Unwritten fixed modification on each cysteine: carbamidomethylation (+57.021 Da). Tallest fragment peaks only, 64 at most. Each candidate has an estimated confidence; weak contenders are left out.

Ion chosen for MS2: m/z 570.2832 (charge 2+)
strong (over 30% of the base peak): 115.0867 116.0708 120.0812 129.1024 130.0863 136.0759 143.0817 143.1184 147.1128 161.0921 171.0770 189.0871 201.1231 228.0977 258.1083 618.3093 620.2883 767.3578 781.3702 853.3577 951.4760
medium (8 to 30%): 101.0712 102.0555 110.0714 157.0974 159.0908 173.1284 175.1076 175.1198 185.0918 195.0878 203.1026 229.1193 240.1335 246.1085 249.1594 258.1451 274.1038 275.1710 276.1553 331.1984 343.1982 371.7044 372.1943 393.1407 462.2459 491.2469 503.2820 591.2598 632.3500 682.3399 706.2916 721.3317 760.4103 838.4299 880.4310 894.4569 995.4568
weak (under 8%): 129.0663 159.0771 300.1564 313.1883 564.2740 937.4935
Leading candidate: STGLYDNLEK, 0.99
Chemical formula: C49H78N12O19 | Calculated mass: 1138.5506 Da | Bonds covered: 7 of 9 | Protein: NAD-dependent protein deacetylase sirtuin-2 (SIRT2, Q8IXJ6) | Protein's organism: Homo sapiens | Order not fixed by the main ion series: S1-T2, N7-L8
Labelled peaks: 102.0555 is immonium E, 129.1024 is y1-H2O, 130.0863 is y1-NH3, 136.0759 is immonium Y, 147.1128 is y1, 161.0921 is a2, 171.0770 is b2-H2O, 189.0871 is b2, 228.0977 is b3-H2O, 246.1085 is b3, 258.1451 is y2-H2O, 276.1553 is y2, 393.1407 is internal YDN, 503.2820 is y4, 618.3093 is y5, 781.3702 is y6, 894.4569 is y7, 951.4760 is y8

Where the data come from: Sample organism: Homo sapiens. Recorded for this sample: run type: fraction series; strain: HCCLM3; material: cells; health: hepatocellular carcinoma; method: Q Exactive, data-dependent LC-MS/MS. Fragmentation = HCD.